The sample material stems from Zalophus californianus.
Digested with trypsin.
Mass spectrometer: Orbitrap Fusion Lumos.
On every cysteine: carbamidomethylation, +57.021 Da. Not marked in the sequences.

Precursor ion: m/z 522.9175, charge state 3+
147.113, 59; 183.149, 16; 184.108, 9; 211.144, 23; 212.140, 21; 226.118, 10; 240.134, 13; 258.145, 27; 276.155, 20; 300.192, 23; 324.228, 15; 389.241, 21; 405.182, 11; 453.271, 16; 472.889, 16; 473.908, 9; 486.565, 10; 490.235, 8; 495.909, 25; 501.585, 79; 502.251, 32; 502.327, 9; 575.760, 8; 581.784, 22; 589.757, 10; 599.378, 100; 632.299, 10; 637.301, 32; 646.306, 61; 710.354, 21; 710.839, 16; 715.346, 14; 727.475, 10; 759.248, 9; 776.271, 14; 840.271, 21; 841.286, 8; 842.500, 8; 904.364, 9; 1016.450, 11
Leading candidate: M[Oxidation]KECCDKPLLEK (99%)
Chemical formula: C64H111N17O22S3; Calculated monoisotopic mass: 1565.7252 Da; Intensity explained: 66%; Bond coverage: 9 of 11; Source protein: Albumin (ALB, A0A6J2DJK1); Precursor neutral mass: 1565.731 Da
Peaks accounted for:
147.113: y1
276.155: y2
389.241: y3
502.327: y4
599.378: y5
300.192: y5^2
727.475: y6
842.500: y7
581.784: y9^2
710.354: y11^2
473.908: y11^3
405.182: b3
840.271: b6
589.757: b9^2
258.145: y2-H2O
212.140: b2-CH4SO
776.271: b6-CH4SO
904.364: b7-CH4SO
501.585: p-CH4SO^3
183.149: int(PL-CO)
211.144: int(PL)
324.228: int(PLL)
453.271: int(PLLE)